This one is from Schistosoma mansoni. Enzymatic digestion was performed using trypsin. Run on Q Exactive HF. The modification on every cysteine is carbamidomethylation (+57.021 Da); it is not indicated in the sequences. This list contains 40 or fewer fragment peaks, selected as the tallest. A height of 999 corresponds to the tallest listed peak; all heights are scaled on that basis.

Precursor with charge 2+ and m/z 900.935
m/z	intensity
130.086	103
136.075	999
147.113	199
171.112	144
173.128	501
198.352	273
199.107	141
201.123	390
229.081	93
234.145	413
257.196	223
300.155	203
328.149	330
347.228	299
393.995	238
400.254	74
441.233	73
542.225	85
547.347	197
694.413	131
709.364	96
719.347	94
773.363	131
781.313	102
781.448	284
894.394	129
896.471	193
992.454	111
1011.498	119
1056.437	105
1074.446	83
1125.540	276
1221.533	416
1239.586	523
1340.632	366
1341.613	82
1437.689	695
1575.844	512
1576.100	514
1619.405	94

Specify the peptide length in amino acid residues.
16 residues in total.

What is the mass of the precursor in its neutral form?
Neutral mass = 2 × (m/z − 1.00728) = 1799.855 Da.

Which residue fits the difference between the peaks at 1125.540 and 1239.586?
The gap comes to 114.046. The residue that fits is asparagine (N), residue mass 114.043.

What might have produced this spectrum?
SIYPTNNDDSFSLLSK
Conf.: secure
Not ruled out: none found

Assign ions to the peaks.
130.086 → y1-NH3
136.075 → Y immonium
147.113 → y1
171.112 → int. PT-CO
173.128 → a2
199.107 → int. PT
201.123 → b2
234.145 → y2
347.228 → y3
547.347 → y5
694.413 → y6
719.347 → y13(2+)
781.448 → y7
896.471 → y8
1011.498 → y9
1125.540 → y10
1239.586 → y11
1340.632 → y12
1437.689 → y13

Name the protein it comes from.
Uncharacterized protein (A0A5K4FB47), residues 154 to 169.